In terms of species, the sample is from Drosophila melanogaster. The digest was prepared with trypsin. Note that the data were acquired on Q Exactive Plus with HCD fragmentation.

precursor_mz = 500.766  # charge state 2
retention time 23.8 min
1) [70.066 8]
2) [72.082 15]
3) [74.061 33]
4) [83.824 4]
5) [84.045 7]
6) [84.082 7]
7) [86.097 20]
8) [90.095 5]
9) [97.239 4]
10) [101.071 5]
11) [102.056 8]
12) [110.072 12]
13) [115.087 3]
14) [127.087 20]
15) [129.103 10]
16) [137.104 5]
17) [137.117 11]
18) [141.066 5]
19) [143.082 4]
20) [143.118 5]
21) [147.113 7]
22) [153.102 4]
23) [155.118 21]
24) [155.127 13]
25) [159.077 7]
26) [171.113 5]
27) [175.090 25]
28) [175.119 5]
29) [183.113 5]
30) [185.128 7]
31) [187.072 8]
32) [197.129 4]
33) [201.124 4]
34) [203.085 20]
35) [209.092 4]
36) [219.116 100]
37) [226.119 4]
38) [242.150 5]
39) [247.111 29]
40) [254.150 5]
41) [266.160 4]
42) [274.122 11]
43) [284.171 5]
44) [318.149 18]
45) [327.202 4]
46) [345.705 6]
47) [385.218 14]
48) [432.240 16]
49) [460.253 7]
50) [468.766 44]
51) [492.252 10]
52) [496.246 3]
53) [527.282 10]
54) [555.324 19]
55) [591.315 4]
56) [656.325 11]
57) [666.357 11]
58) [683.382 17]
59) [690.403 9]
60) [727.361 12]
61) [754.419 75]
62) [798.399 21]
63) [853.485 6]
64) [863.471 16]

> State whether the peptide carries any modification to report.
Yes (oxidation on M1 and a heavy SILAC label on K9).

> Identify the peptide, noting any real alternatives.
1. M[Oxidation]VAQGLTEK[Label:13C(6)15N(2)]: 0.99

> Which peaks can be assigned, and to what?
* 72.082 = imm. V
* 74.061 = imm. T
* 84.045 = imm. E-H2O
* 86.097 = imm. L/I
* 101.071 = imm. Q
* 102.056 = imm. E
* 137.117 = y1-H2O
* 143.118 = VA-CO internal
* 155.127 = y1
* 171.113 = VA internal
* 183.113 = b2-CH4SO
* 219.116 = a2
* 247.111 = b2
* 254.150 = b3-CH4SO
* 266.160 = y2-H2O
* 284.171 = y2
* 318.149 = b3
* 385.218 = y3
* 468.766 = prec-CH4SO^2
* 492.252 = prec-NH3^2
* 555.324 = y5
* 666.357 = y6-NH3
* 683.382 = y6
* 754.419 = y7
* 853.485 = y8

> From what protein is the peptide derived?
ATP-binding cassette sub-family F member 2 (Dmel\CG9281, Q9VXR5), residues 356 to 364; the same sequence is also encoded elsewhere (other genes: 1).

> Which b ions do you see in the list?
b2 and b3.